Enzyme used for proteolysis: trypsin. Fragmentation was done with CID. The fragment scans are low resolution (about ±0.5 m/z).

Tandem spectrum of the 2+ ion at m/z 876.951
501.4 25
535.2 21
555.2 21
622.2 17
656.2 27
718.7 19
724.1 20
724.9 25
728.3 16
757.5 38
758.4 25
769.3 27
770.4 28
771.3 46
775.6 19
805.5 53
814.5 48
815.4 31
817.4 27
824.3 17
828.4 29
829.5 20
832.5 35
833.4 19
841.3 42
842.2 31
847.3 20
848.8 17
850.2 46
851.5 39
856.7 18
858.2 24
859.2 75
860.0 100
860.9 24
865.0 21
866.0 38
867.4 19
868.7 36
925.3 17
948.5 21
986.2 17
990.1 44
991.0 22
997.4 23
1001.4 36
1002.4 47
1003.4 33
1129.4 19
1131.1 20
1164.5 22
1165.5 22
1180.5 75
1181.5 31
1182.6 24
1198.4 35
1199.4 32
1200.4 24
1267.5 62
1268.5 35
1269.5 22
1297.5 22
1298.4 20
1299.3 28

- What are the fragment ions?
  535.2: y4
622.2: y5 +S
769.3: y6 +F
997.4: y8 +EV
1198.4: y10 +SN
1297.5: y11 +V
555.2: b5
867.4: b8-H2O
1199.4: y10 iso1
1298.4: y11 iso1

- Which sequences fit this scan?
  KLDVVSNEVFSSC(+57.02)LR, secure, 99%

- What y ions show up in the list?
  y4, y5, y6, y8, y10 and y11.

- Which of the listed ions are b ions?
  b5.